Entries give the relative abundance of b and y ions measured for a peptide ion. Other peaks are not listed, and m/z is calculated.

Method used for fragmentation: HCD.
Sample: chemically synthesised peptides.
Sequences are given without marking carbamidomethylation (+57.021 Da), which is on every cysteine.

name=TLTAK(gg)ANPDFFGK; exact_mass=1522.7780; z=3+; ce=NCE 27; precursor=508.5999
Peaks
710.3508/100.0 = y6
655.3304/65.0 = y11^2
355.6790/60.0 = y6^2
215.1390/46.0 = b2
569.2880/38.0 = y9^2
895.4308/38.0 = y8
824.3937/23.0 = y7
498.2711/18.0 = y4
204.1343/16.0 = y2
604.8066/15.0 = y10^2
351.2027/13.0 = y3
613.2980/13.0 = y5
700.3988/6.0 = b6
1137.5687/6.0 = y9
316.1867/4.0 = b3
814.4418/4.0 = b7
147.1128/3.0 = y1
629.3617/3.0 = b5
711.8724/3.0 = y12^2
407.7245/2.0 = b7^2
689.3435/2.0 = b12^2

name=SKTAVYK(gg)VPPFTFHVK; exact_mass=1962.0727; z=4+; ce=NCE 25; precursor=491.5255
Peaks
486.7687/100.0 = y8^2
631.3562/25.0 = y5
875.4774/16.0 = y7
496.2822/15.0 = b8^2
650.3508/12.0 = b6
438.2423/11.0 = y7^2
536.3029/10.0 = y9^2
972.5302/10.0 = y8
147.1128/9.0 = y1
778.4246/9.0 = y6
324.8482/8.0 = y8^3
446.7480/8.0 = b7^2
492.9381/8.0 = y11^3
216.1343/7.0 = b2
530.3085/7.0 = y4
544.8086/7.0 = b9^2
388.2191/6.0 = b4
246.1812/5.0 = y2
593.3350/5.0 = b10^2
738.9036/5.0 = y11^2
892.4887/5.0 = b7
316.1818/4.0 = y5^2
657.3719/4.0 = y10^2
363.5415/3.0 = b9^3
383.2401/3.0 = y3
573.3069/3.0 = b14^3
583.3225/3.0 = y14^3
666.8691/3.0 = b11^2
438.5837/2.0 = y10^3
331.1906/1.0 = b8^3

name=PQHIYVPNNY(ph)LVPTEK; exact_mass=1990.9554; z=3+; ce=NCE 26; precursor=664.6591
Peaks
627.7919/100.0 = y10^2
738.3933/61.0 = b6
474.2558/47.0 = y4
639.3250/21.0 = b5
653.7844/20.0 = b10^2
686.4083/13.0 = y6
476.2616/12.0 = b4
573.3243/11.0 = y5
147.1128/9.0 = y1
677.3262/9.0 = y11^2
929.4380/9.0 = y7
475.2481/7.0 = b8^2
1043.4810/7.0 = y8
363.1775/5.0 = b3
522.2441/5.0 = y8^2
1254.5765/5.0 = y10
710.3265/4.0 = b11^2
226.1186/2.0 = b2
320.1661/2.0 = b5^2
369.7003/2.0 = b6^2
377.2031/2.0 = y3
532.2696/2.0 = b9^2
759.8607/2.0 = b12^2
949.4890/2.0 = b8
1157.5238/2.0 = y9
276.1554/1.0 = y2